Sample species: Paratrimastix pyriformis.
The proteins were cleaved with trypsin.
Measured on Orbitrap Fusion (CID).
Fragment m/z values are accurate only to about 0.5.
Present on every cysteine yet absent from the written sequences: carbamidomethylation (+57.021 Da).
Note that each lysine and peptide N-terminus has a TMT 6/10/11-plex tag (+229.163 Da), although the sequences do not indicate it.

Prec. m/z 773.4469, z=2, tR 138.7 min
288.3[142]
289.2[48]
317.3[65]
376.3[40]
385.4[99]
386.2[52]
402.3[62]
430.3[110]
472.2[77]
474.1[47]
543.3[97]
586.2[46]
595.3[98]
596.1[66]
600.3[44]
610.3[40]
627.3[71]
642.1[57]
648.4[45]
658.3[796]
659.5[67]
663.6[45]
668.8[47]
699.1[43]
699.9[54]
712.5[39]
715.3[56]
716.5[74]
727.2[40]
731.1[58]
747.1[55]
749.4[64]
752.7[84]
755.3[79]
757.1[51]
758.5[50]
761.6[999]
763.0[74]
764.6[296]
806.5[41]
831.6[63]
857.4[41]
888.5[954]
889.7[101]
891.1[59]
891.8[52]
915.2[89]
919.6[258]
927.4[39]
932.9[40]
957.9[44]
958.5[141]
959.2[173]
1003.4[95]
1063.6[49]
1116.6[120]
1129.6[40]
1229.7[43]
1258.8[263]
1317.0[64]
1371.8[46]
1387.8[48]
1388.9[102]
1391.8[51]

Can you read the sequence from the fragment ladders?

Neutral precursor mass: 1544.879 Da, from m/z 773.4469 at charge 2+.

y ions, from the C-terminus, starting at water plus a proton (19.018):
y2 288.3: +269.3 = tentatively L/I + R, order unknown
y(n) 627.3: +339.0 = a gap, left open
y(n) 831.6: +204.3 = tentatively F + G, or G + M(+15.99), order unknown
y(n) 888.5: +56.9 = G
y(n) 1003.4: +114.9 = D
y(n) 1116.6: +113.2 = L/I
y(n) 1229.7: +113.1 = L/I
From the last y ion up to MH+: 316.2 = S with the terminal +229.16

Stepping through the b ions from the N-terminus, beginning from a proton (1.007):
b1 317.3: +316.3 = S with the terminal +229.16
b2 430.3: +113.0 = L/I
b3 543.3: +113.0 = L/I
b4 658.3: +115.0 = D
b5 715.3: +57.0 = G
b7 919.6: +204.3 = tentatively F + G, or G + M(+15.99), order unknown
b9 1129.6: +210.0 = tentatively L/I + P, order unknown
b10 1258.8: +129.2 = E
b11 1371.8: +113.0 = L/I
Subtracting water and the last b ion from MH+: 156.1 = R

What the steps support is SLLDG{204.3}{210.0}ELR; they leave the rest open. Each L may be isoleucine.

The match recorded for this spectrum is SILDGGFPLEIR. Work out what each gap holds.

204.3: GF, 204.090 by calculation
210.0: PL, 210.137 by calculation
Calculated mass 1544.877 Da; observed 1544.879 Da.

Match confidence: high
Annotated peaks: 288.3 is y2; 317.3 is b1; 402.3 is a2; 430.3 is b2; 543.3 is b3; 610.3 is y5-NH3; 627.3 is y5; 658.3 is b4; 659.5 is b4 iso1; 715.3 is b5; 764.6 is prec-H2O^2+; 831.6 is y7; 888.5 is y8; 919.6 is b7; 1003.4 is y9; 1116.6 is y10; 1129.6 is b9; 1229.7 is y11; 1258.8 is b10; 1371.8 is b11